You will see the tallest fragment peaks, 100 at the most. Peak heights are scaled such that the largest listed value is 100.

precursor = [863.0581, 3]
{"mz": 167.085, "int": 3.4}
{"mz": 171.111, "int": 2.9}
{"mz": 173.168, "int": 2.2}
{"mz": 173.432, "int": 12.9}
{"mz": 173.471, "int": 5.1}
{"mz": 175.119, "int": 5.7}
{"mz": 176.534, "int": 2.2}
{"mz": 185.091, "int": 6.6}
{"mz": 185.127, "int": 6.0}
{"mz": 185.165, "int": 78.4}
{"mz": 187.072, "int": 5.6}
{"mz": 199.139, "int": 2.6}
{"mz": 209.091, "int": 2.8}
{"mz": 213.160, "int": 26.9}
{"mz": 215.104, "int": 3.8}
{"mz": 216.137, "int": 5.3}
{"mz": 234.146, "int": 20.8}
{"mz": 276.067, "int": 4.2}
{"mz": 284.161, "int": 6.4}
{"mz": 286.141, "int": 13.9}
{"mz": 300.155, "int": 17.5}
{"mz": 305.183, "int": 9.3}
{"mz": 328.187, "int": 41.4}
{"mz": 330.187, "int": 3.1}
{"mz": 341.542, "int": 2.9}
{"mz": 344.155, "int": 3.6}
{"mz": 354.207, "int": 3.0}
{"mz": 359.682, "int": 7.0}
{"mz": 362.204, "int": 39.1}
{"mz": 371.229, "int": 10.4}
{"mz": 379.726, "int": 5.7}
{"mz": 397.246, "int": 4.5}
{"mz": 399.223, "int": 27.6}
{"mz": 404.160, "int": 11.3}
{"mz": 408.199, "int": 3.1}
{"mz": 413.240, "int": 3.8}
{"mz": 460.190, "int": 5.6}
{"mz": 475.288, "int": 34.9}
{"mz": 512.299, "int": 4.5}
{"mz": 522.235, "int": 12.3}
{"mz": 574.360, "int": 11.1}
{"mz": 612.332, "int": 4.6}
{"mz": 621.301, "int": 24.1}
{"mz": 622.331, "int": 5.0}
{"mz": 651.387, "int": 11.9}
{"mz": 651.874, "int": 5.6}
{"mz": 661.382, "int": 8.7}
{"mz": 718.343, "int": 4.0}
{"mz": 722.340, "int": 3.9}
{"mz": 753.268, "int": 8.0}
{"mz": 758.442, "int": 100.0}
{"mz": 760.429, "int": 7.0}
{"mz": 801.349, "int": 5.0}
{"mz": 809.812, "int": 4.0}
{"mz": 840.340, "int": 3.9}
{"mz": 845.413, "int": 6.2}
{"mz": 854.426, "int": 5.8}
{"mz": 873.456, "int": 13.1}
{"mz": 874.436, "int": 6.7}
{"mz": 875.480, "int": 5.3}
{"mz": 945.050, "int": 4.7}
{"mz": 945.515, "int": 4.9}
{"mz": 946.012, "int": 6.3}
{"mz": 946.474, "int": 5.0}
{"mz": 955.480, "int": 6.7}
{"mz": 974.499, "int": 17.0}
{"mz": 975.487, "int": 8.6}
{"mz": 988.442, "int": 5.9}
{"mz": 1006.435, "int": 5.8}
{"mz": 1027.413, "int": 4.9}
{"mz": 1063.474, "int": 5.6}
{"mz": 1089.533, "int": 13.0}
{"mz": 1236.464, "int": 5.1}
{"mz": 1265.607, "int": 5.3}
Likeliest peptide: LVDAIC(+57.02)DKM(+15.99)SDSM(+15.99)DTDPSVLGASK
Posterior probability: 99%
Could also be: none close
Elemental formula: C104H175N27O43S3; Calculated monoisotopic mass: 2586.1499 Da; Precursor error: +1.0 ppm; Matched intensity: 65%; Taxon: Mus musculus; Precursor neutral mass: 2586.152 Da
Fragment ions: 758.442 [y8], 185.165 [a2], 328.187 [b3], 362.204 [y4], 475.288 [y5], 399.223 [b4], 213.160 [b2], 234.146 [y2], 300.155 [DAI internal], 286.141 [VDA internal], 873.456 [y9], 1089.533 [y11], 404.160 [C(+57.02)DK internal], 574.360 [y6], 371.229 [a4], 305.183 [y3], 661.382 [y7], 185.091 [PS internal], 284.161 [PSV internal], 185.127 [AI internal], 379.726 [y8++], 187.072 [DA internal], 216.137 [y2-H2O], 397.246 [PSVL internal], 276.067 [C(+57.02)D internal], 215.104 [VD internal], 171.111 [LG internal]

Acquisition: The sample was obtained from Mus musculus. Tissue lysed in RIPA buffer, acetone precipitated, reduced and alkylated, separated by SDS-PAGE, each lane cut into 15 slices and digested in-gel with trypsin; nanoLC-MS/MS on Orbitrap Fusion, 30 min C18 gradient, HCD, data-dependent label-free acquisition. Sample details: material: cerebral cortex; treatment: naive (no nerve injury); fraction: 5. The proteins underwent trypsin digestion. Precursors were fragmented using HCD; instrument: Orbitrap Fusion.